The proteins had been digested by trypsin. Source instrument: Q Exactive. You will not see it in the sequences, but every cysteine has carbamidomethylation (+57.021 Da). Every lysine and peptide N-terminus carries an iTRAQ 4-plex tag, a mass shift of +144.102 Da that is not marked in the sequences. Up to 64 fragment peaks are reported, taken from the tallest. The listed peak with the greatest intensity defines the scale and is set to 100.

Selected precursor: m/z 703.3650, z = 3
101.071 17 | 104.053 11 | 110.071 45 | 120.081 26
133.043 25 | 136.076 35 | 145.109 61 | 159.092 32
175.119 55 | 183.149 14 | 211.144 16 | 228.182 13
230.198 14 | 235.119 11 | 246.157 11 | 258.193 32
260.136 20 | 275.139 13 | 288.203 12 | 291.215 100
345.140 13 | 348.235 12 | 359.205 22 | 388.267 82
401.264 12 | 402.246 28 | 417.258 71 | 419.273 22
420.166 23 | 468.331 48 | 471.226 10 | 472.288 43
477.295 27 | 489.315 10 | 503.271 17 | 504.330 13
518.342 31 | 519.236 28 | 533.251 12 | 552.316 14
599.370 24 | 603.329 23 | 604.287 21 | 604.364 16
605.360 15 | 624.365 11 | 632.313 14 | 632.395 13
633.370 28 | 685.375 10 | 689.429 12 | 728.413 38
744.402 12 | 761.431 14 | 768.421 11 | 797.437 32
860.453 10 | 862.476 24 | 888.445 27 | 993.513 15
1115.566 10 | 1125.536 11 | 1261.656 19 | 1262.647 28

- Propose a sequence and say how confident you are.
  1. LPLMECVQMTQDVQK (confidence 99%)

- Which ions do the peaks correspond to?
  291.22 is y(1), 145.11 is tag ion, 468.33 is b(3), 728.41 is b(5), 258.19 is b(1), 518.34 is y(3), 402.25 is y(2)-NH3, 633.37 is y(4), 888.45 is b(6), 133.04 is Imm-C(cam), 599.37 is b(4), 862.48 is y(6), 419.27 is y(2), 101.07 is Imm-Q, 993.51 is y(7), 761.43 is y(5), 230.20 is a(1), 345.14 is int(TQD), 744.40 is y(5)-NH3, 401.26 is y(2)-H2O, 104.05 is Imm-M, 471.23 is int(PLME), 860.45 is a(6), 1115.57 is b(8)

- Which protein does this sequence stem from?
  ATP-dependent 6-phosphofructokinase, platelet type (Pfkp, Q9WUA3), residues 354 to 368.

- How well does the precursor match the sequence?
  The mass error is +0.6 ppm, as the calculated m/z is 703.3646.

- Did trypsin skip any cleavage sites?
  No missed sites.